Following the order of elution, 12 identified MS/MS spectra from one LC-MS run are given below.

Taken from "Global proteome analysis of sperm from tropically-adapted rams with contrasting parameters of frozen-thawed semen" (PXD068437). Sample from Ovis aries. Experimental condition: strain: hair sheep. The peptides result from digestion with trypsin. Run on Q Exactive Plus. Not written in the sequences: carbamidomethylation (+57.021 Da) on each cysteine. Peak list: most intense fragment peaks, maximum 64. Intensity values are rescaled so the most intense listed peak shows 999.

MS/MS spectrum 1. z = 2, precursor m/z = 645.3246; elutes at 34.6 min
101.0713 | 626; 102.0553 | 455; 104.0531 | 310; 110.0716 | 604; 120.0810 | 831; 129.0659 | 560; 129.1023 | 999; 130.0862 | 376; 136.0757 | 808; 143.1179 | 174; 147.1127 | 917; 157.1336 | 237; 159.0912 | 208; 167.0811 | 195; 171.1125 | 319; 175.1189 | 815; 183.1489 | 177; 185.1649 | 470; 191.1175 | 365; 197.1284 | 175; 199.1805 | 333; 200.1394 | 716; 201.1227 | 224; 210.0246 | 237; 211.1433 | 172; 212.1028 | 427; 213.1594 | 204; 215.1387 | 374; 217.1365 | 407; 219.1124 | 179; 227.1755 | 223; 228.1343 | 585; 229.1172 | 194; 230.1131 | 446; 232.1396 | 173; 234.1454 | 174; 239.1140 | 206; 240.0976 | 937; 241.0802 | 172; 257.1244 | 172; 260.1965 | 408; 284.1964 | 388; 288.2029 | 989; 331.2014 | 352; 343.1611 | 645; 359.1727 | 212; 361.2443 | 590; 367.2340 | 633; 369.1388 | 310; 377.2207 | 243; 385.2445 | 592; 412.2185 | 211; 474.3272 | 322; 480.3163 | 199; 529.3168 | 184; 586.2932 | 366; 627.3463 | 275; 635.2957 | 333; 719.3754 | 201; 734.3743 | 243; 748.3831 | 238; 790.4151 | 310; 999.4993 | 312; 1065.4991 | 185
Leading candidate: EQELANEVMVK (prob. 90%)
Error: +1.0 ppm
Peak annotations: 101.0713 (Q immonium) | 102.0553 (a1) | 104.0531 (M immonium) | 129.1023 (y1-H2O) | 130.0862 (y1-NH3) | 147.1127 (y1) | 230.1131 (a2) | 240.0976 (b2-H2O) | 241.0802 (b2-NH3) | 369.1388 (b3-H2O) | 377.2207 (y3) | 719.3754 (y6) | 790.4151 (y7)

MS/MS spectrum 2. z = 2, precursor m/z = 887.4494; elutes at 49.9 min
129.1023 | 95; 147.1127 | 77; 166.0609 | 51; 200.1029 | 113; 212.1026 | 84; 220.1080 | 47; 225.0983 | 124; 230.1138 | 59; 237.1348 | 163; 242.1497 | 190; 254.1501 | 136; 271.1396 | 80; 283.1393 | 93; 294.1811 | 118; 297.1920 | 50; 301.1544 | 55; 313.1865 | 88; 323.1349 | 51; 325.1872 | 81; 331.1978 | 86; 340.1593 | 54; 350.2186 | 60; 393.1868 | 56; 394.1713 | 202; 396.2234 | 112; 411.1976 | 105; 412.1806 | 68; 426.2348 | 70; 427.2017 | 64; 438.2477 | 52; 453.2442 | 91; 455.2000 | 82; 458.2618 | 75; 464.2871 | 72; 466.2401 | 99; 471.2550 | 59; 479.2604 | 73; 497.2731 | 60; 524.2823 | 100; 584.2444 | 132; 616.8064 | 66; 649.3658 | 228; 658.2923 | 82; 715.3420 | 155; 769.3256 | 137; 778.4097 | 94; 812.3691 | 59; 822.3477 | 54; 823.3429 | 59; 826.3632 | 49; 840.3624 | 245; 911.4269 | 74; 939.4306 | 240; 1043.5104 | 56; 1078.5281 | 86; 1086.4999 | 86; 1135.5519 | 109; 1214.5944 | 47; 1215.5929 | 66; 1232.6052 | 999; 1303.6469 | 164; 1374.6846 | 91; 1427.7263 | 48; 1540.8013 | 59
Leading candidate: GTIQAAPGGGWEGQAVFK (prob. 99%)
Error: -0.2 ppm
Peak annotations: 129.1023 (y1-H2O) | 147.1127 (y1) | 212.1026 (internal PGG) | 254.1501 (b3-H2O) | 271.1396 (internal QAA) | 283.1393 (internal APGG) | 294.1811 (y2) | 313.1865 (internal IQA) | 453.2442 (b5-H2O) | 455.2000 (internal PGGGW) | 464.2871 (y4) | 471.2550 (b5) | 524.2823 (b6-H2O) | 584.2444 (internal PGGGWE) | 616.8064 (y12(2+)) | 649.3658 (y6) | 778.4097 (y7) | 1078.5281 (y10) | 1135.5519 (y11) | 1214.5944 (y12-H2O) | 1215.5929 (y12-H2O iso1) | 1232.6052 (y12) | 1303.6469 (y13) | 1374.6846 (y14)

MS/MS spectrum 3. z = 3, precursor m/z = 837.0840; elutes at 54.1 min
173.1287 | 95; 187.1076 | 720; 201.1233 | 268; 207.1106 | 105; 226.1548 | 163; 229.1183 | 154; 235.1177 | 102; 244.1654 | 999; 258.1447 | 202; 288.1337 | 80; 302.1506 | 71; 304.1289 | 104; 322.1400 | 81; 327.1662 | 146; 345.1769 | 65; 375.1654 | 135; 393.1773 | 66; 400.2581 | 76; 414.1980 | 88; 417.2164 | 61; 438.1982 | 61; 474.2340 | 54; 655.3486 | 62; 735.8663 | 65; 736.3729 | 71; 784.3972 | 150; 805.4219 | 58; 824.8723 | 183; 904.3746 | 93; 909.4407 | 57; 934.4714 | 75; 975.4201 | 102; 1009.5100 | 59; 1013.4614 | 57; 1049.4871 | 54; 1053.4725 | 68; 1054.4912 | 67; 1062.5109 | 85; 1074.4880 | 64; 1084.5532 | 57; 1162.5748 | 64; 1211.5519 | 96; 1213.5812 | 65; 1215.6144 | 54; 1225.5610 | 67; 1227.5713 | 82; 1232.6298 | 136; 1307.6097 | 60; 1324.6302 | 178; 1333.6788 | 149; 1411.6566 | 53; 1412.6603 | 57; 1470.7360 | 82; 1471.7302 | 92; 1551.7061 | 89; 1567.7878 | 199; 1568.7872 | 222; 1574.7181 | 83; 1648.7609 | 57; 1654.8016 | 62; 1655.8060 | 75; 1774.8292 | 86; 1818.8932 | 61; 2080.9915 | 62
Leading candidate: SVASFSIYSPHTGIQEYQNGVPK (prob. 99%)
Error: +0.7 ppm
Peak annotations: 173.1287 (internal SI-CO) | 187.1076 (b2) | 201.1233 (internal SI) | 226.1548 (y2-H2O) | 235.1177 (internal PH) | 244.1654 (y2) | 258.1447 (b3) | 304.1289 (internal SFS-H2O) | 322.1400 (internal SFS) | 327.1662 (b4-H2O) | 345.1769 (b4) | 393.1773 (internal ASFS) | 400.2581 (y4) | 474.2340 (b5-H2O) | 735.8663 (y13(2+)) | 736.3729 (y13(2+) iso1) | 784.3972 (y14(2+)) | 805.4219 (y7) | 909.4407 (y16(2+)) | 934.4714 (y8) | 1009.5100 (y18(2+)) | 1062.5109 (y9) | 1215.6144 (y11-NH3) | 1232.6298 (y11) | 1333.6788 (y12) | 1470.7360 (y13) | 1471.7302 (y13 iso1) | 1567.7878 (y14) | 1568.7872 (y14 iso1) | 1654.8016 (y15) | 1655.8060 (y15 iso1)

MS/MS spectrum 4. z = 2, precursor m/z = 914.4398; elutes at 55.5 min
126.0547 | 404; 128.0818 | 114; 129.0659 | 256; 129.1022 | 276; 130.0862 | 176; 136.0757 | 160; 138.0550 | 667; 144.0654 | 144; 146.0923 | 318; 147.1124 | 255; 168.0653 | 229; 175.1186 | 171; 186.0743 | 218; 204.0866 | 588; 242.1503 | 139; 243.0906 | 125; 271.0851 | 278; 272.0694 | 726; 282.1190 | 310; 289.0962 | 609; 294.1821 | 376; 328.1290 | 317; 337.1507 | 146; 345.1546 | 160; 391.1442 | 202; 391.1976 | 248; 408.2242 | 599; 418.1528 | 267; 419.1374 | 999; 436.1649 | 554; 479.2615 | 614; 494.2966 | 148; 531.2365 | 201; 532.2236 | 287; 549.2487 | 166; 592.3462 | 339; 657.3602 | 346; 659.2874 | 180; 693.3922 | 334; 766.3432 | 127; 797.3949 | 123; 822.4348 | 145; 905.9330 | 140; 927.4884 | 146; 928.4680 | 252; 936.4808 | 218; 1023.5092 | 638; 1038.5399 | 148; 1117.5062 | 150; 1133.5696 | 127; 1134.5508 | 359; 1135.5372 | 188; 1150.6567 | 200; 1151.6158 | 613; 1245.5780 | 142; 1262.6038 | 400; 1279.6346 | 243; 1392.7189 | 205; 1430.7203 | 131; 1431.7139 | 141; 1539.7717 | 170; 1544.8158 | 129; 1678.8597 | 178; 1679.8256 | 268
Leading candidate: QCFLQQSNETLANFK (prob. 99%)
Error: +1.6 ppm | From protein: Uncharacterized protein (JEQ12_011130, A0A6P3EQJ2)
Peak annotations: 129.1022 (y1-H2O) | 130.0862 (y1-NH3) | 147.1124 (y1) | 242.1503 (internal LQ) | 271.0851 (b2-H2O) | 272.0694 (b2-NH3) | 289.0962 (b2) | 294.1821 (y2) | 391.1976 (y3-NH3) | 408.2242 (y3) | 418.1528 (b3-H2O) | 419.1374 (b3-NH3) | 436.1649 (b3) | 479.2615 (y4) | 531.2365 (b4-H2O) | 532.2236 (b4-NH3) | 549.2487 (b4) | 592.3462 (y5) | 693.3922 (y6) | 822.4348 (y7) | 905.9330 (p-NH3(2+)) | 936.4808 (y8) | 1023.5092 (y9) | 1134.5508 (y10-NH3) | 1262.6038 (y11-NH3) | 1279.6346 (y11) | 1392.7189 (y12) | 1539.7717 (y13)

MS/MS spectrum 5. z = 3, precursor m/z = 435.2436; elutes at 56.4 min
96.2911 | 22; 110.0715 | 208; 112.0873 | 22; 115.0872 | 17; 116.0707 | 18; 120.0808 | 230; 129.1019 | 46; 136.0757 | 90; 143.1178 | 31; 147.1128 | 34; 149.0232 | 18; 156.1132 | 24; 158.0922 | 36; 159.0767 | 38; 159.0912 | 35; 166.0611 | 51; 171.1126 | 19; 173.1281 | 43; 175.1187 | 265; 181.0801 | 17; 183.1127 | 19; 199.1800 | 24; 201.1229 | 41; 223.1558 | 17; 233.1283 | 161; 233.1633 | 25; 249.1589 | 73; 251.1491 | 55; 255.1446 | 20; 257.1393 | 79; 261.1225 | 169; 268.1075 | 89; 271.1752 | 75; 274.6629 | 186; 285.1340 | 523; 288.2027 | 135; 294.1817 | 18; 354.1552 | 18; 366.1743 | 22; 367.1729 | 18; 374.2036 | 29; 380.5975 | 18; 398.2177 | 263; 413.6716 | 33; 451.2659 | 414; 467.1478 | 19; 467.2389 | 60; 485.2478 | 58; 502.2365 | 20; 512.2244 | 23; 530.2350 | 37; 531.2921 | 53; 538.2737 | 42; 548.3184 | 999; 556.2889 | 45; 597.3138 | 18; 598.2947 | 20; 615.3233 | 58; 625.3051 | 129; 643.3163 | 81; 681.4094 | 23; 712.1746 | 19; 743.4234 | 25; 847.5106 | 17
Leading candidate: FHISASLPYIR (prob. 99%)
Error: +0.4 ppm
Peak annotations: 110.0715 (H immonium) | 112.0873 (R-NH3 immonium) | 120.0808 (F immonium) | 136.0757 (Y immonium) | 158.0922 (y1-NH3) | 159.0767 (internal SA) | 173.1281 (internal IS-CO) | 175.1187 (y1) | 183.1127 (internal IS-H2O) | 201.1229 (internal IS) | 223.1558 (internal HI-CO) | 233.1283 (internal PY-CO) | 251.1491 (internal HI) | 257.1393 (a2) | 261.1225 (internal PY) | 271.1752 (y2-NH3) | 274.6629 (y4(2+)) | 285.1340 (b2) | 288.2027 (y2) | 398.2177 (b3) | 451.2659 (y3) | 467.2389 (b4-H2O) | 485.2478 (b4) | 531.2921 (y4-NH3) | 538.2737 (b5-H2O) | 548.3184 (y4) | 556.2889 (b5) | 615.3233 (a6) | 625.3051 (b6-H2O) | 643.3163 (b6)

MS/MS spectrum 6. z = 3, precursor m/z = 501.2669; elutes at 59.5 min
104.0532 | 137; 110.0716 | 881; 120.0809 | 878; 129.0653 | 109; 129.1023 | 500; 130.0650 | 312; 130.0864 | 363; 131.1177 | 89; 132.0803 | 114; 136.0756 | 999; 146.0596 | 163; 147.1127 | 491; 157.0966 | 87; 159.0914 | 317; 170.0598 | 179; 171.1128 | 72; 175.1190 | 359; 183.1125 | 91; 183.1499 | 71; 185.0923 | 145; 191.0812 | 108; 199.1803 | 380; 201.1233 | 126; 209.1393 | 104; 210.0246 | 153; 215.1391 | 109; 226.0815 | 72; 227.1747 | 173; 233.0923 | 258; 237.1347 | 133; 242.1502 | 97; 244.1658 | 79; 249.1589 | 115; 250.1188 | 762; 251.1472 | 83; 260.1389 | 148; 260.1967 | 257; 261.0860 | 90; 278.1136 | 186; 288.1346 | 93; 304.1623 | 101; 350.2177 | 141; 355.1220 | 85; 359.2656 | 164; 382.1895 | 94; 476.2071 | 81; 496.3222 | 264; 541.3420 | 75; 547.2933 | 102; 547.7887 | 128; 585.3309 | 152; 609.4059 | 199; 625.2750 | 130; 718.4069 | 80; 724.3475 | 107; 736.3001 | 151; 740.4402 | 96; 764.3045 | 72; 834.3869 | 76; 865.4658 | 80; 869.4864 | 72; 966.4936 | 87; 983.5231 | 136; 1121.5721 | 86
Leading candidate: NYIQNEMLHVLK (prob. 99%)
Error: +2.0 ppm
Peak annotations: 104.0532 (M immonium) | 110.0716 (H immonium) | 129.1023 (y1-H2O) | 130.0864 (y1-NH3) | 136.0756 (Y immonium) | 147.1127 (y1) | 209.1393 (internal HV-CO) | 237.1347 (internal HV) | 242.1502 (internal IQ) | 250.1188 (a2) | 251.1472 (internal LH) | 260.1967 (y2) | 261.0860 (b2-NH3) | 278.1136 (b2) | 350.2177 (internal LHV) | 359.2656 (y3) | 382.1895 (internal MLH) | 496.3222 (y4) | 547.2933 (y9-H2O(2+)) | 547.7887 (y9-NH3(2+)) | 609.4059 (y5) | 740.4402 (y6) | 869.4864 (y7) | 966.4936 (y8-NH3) | 983.5231 (y8)

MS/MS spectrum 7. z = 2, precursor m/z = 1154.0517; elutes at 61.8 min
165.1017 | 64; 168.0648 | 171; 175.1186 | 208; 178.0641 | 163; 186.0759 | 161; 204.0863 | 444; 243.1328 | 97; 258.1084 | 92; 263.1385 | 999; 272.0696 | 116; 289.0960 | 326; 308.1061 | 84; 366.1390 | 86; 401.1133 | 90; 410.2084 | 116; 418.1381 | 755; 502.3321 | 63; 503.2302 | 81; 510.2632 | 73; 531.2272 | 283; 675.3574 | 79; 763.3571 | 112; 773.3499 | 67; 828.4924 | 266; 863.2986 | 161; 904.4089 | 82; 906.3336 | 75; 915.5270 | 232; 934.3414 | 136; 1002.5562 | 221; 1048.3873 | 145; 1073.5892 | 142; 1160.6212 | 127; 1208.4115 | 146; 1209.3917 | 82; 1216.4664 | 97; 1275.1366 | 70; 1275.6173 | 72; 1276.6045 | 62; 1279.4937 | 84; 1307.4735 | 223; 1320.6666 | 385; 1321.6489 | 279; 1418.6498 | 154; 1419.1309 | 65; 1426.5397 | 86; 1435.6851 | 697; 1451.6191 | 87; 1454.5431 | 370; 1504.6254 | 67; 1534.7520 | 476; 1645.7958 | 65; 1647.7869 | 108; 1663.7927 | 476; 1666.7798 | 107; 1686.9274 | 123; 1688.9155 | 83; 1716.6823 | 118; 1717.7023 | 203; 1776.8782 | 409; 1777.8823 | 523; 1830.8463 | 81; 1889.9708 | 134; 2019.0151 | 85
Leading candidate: CQEILEVDCSASSPTQTLLR (prob. 99%)
Error: +0.3 ppm
Peak annotations: 175.1186 (y1) | 243.1328 (internal EI) | 258.1084 (internal QE) | 272.0696 (b2-NH3) | 289.0960 (b2) | 401.1133 (b3-NH3) | 418.1381 (b3) | 502.3321 (y4) | 503.2302 (a4) | 531.2272 (b4) | 773.3499 (b6) | 828.4924 (y7) | 915.5270 (y8) | 1002.5562 (y9) | 1073.5892 (y10) | 1160.6212 (y11) | 1320.6666 (y12) | 1418.6498 (y13-NH3) | 1435.6851 (y13) | 1534.7520 (y14) | 1645.7958 (y15-H2O) | 1663.7927 (y15) | 1776.8782 (y16) | 1777.8823 (y16 iso1) | 1889.9708 (y17) | 2019.0151 (y18)

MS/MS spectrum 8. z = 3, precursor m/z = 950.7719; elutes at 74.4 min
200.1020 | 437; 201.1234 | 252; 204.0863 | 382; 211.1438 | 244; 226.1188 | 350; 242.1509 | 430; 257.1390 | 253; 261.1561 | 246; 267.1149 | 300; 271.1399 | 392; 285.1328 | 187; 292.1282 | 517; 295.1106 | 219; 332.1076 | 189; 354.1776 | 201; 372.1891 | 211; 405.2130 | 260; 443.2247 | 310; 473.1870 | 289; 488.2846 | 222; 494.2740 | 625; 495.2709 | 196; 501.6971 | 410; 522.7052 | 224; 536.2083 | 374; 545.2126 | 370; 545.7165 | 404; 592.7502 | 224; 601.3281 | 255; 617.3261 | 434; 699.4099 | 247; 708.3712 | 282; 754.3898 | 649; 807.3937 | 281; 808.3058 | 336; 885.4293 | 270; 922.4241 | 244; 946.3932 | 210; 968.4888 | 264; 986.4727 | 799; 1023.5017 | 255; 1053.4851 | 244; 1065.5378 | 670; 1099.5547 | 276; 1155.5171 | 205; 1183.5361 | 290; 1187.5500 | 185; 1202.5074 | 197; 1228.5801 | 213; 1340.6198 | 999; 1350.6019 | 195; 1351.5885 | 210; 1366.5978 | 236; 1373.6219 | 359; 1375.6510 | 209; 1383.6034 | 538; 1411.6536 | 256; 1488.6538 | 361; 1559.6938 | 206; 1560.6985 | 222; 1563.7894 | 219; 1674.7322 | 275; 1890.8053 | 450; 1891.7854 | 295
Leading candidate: ATAQALYQLSEDADNCITMHENGAVK (prob. 99%)
Error: -0.7 ppm
Peak annotations: 226.1188 (b3-H2O) | 271.1399 (internal AQA) | 332.1076 (internal SED) | 354.1776 (b4-H2O) | 372.1891 (b4) | 405.2130 (internal LYQ) | 443.2247 (b5) | 488.2846 (y5) | 617.3261 (y6) | 754.3898 (y7) | 885.4293 (y8) | 986.4727 (y9) | 1099.5547 (y10) | 1373.6219 (y12) | 1488.6538 (y13) | 1559.6938 (y14) | 1560.6985 (y14 iso1) | 1674.7322 (y15) | 1890.8053 (y17)

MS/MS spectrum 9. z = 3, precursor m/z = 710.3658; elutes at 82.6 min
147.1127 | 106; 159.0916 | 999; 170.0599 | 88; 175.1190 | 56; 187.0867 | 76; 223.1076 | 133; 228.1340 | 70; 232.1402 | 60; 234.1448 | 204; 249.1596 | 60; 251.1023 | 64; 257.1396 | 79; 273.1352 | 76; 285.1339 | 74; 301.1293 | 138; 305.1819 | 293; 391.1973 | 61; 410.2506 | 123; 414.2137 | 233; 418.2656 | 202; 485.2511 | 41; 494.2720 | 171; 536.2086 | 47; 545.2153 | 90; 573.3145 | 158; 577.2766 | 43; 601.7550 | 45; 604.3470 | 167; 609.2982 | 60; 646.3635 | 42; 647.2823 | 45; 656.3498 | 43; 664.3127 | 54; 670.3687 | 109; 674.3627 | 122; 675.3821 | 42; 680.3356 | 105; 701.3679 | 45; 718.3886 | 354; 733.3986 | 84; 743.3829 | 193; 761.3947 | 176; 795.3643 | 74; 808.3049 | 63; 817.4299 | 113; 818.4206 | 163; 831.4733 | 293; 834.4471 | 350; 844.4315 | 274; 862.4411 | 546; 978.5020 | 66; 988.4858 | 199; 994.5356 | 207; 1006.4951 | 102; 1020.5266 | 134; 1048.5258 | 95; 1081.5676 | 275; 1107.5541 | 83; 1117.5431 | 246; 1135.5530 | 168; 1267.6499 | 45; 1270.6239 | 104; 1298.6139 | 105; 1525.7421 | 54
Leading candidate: RPGVYTSTWSYLNWIASK (prob. 99%)
Error: +0.7 ppm
Peak annotations: 147.1127 (y1) | 159.0916 (W immonium) | 223.1076 (internal SY-CO) | 228.1340 (internal LN) | 234.1448 (y2) | 251.1023 (internal SY) | 273.1352 (internal NW-CO) | 301.1293 (internal NW) | 305.1819 (y3) | 391.1973 (internal YLN) | 410.2506 (b4) | 414.2137 (internal LNW) | 418.2656 (y4) | 485.2511 (internal NWIA) | 573.3145 (b5) | 577.2766 (internal YLNW) | 604.3470 (y5) | 646.3635 (a6) | 656.3498 (b6-H2O) | 674.3627 (b6) | 701.3679 (y6-NH3) | 718.3886 (y6) | 733.3986 (a7) | 743.3829 (b7-H2O) | 761.3947 (b7) | 831.4733 (y7) | 834.4471 (a8) | 844.4315 (b8-H2O) | 862.4411 (b8) | 994.5356 (y8) | 1020.5266 (a9) | 1048.5258 (b9) | 1081.5676 (y9) | 1107.5541 (a10) | 1117.5431 (b10-H2O) | 1135.5530 (b10) | 1267.6499 (y10) | 1270.6239 (a11) | 1298.6139 (b11) | 1525.7421 (b13)

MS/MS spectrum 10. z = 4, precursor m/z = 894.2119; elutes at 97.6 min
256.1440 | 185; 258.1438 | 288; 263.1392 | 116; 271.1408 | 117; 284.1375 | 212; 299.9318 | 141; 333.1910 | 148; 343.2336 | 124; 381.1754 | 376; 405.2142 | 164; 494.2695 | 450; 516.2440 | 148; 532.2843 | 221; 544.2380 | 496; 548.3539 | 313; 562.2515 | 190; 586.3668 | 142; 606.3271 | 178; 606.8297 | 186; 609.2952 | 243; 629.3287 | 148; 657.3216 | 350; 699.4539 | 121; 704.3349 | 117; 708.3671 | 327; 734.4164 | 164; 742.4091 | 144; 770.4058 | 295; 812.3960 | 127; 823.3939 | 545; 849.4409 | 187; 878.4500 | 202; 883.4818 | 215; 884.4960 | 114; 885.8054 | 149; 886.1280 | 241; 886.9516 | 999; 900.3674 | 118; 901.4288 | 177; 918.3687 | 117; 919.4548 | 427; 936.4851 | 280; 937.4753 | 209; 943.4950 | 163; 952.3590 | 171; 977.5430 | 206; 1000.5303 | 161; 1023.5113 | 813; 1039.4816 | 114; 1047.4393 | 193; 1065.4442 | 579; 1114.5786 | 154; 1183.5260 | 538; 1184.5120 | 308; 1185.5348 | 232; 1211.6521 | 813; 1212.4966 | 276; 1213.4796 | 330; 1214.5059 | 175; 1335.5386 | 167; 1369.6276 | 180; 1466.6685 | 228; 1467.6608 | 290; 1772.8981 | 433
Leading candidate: EVSSQFQLPPGEYIIIPSTFEPHKDADFLLR (prob. 90%)
Error: -0.2 ppm
Peak annotations: 381.1754 (internal PPGE) | 544.2380 (internal PPGEY) | 548.3539 (y4) | 562.2515 (internal PSTFE) | 606.3271 (y10(2+)) | 606.8297 (y10(2+) iso1) | 629.3287 (y16(3+)) | 657.3216 (internal PPGEYI) | 734.4164 (y6) | 849.4409 (y7) | 878.4500 (y15-NH3(2+)) | 885.8054 (y23(3+)) | 886.9516 (y15(2+)) | 901.4288 (b8-H2O) | 919.4548 (b8) | 943.4950 (y16(2+)) | 977.5430 (y8) | 1114.5786 (y9) | 1211.6521 (y10) | 1772.8981 (y15)

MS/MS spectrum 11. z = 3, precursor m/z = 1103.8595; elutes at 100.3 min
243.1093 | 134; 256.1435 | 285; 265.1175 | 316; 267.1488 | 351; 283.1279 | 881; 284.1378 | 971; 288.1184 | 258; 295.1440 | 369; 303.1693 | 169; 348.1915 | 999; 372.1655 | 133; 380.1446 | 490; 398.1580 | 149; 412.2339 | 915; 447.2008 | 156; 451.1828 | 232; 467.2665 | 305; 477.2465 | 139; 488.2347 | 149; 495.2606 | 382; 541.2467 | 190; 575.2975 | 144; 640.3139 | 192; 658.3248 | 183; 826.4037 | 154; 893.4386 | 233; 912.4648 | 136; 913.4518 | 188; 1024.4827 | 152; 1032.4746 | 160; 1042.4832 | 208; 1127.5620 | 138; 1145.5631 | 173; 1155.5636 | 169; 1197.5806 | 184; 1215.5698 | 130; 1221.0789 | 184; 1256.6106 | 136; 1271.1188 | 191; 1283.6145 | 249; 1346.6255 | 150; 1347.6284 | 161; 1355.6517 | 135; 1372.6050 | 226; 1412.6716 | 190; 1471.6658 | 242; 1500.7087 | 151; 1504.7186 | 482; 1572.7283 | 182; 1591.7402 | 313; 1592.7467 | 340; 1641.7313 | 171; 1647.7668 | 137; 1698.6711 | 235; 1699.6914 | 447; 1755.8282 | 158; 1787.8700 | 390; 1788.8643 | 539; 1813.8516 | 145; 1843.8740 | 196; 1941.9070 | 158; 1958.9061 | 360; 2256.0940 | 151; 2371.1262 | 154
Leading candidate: TVFFYPWKPTSESELEQSFHVTSLADTY (prob. 90%)
Error: +0.4 ppm
Peak annotations: 265.1175 (y2-H2O) | 283.1279 (y2) | 288.1184 (internal ADT) | 348.1915 (b3) | 372.1655 (internal SFH) | 380.1446 (y3-H2O) | 398.1580 (y3) | 412.2339 (internal PWK) | 447.2008 (internal YPW) | 451.1828 (y4-H2O) | 467.2665 (a4) | 477.2465 (b4-H2O) | 495.2606 (b4) | 575.2975 (b9-NH3(2+)) | 640.3139 (b5-H2O) | 658.3248 (b5) | 1221.0789 (b20(2+)) | 1355.6517 (b23-H2O(2+)) | 1412.6716 (b24-NH3(2+)) | 1592.7467 (y14-H2O)

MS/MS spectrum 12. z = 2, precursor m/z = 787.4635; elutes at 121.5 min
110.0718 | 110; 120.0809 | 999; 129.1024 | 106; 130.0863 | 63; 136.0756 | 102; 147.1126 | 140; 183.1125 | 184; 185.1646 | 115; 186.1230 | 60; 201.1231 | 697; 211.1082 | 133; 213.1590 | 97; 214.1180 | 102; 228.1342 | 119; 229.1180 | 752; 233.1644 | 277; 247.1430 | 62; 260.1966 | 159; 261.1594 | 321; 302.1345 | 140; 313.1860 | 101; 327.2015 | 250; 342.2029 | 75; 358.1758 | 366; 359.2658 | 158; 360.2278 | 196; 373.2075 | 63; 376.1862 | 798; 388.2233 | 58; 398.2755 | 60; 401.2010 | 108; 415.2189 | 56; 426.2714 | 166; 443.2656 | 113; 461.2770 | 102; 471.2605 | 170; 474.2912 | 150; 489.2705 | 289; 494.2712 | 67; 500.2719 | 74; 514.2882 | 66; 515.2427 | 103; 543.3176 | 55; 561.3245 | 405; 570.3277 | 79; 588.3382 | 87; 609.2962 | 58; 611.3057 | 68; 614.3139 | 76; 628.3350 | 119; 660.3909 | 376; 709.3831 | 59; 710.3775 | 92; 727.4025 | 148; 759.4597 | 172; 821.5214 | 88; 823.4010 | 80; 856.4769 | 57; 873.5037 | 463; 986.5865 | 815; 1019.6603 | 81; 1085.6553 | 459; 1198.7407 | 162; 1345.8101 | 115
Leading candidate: EVFLVLNVVSDVLK (prob. 99%)
Error: -0.2 ppm
Peak annotations: 120.0809 (F immonium) | 129.1024 (y1-H2O) | 130.0863 (y1-NH3) | 147.1126 (y1) | 185.1646 (internal LV-CO) | 186.1230 (internal NV-CO) | 201.1231 (a2) | 211.1082 (b2-H2O) | 213.1590 (internal LV) | 214.1180 (internal NV) | 228.1342 (internal LN) | 229.1180 (b2) | 233.1644 (internal FL-CO) | 247.1430 (internal VF) | 260.1966 (y2) | 261.1594 (internal FL) | 302.1345 (internal VSD) | 313.1860 (internal NVV) | 327.2015 (internal VLN) | 358.1758 (b3-H2O) | 359.2658 (y3) | 360.2278 (internal VFL) | 376.1862 (b3) | 401.2010 (internal VVSD) | 415.2189 (internal SDVL) | 426.2714 (internal VLNV) | 461.2770 (a4) | 471.2605 (b4-H2O) | 474.2912 (y4) | 489.2705 (b4) | 543.3176 (y5-H2O) | 561.3245 (y5) | 570.3277 (b5-H2O) | 588.3382 (b5) | 660.3909 (y6) | 759.4597 (y7) | 856.4769 (y8-NH3) | 873.5037 (y8) | 986.5865 (y9) | 1085.6553 (y10) | 1198.7407 (y11) | 1345.8101 (y12)